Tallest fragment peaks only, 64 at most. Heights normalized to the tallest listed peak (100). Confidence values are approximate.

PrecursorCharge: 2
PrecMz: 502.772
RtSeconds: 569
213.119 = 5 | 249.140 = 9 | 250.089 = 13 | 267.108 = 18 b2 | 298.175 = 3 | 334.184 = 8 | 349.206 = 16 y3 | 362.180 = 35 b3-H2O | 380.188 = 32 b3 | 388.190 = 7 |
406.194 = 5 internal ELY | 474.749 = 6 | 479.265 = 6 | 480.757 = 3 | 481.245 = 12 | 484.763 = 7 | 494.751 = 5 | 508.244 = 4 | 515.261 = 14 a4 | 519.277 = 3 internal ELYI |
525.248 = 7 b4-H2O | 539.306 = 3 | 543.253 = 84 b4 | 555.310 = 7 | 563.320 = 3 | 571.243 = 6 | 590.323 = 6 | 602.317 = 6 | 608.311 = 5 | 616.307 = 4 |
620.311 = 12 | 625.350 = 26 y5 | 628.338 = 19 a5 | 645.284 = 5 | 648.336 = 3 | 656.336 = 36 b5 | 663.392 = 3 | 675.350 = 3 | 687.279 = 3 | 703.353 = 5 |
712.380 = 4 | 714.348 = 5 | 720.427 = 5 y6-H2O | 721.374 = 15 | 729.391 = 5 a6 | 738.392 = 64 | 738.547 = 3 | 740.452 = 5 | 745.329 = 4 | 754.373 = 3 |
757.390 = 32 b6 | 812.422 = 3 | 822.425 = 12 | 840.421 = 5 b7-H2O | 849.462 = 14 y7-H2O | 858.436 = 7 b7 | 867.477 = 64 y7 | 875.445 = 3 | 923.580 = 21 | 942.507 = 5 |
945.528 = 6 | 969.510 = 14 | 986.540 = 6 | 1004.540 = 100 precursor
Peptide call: HELYITTK, probability 0.99
Mods: none
Molecular formula: C46H73N11O14
Explained intensity: 61%
Cleavages seen: 7 of 7
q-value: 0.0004
Observed mass: 1003.529 Da

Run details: The proteins had been digested by trypsin. Analysis was carried out on timsTOF Pro.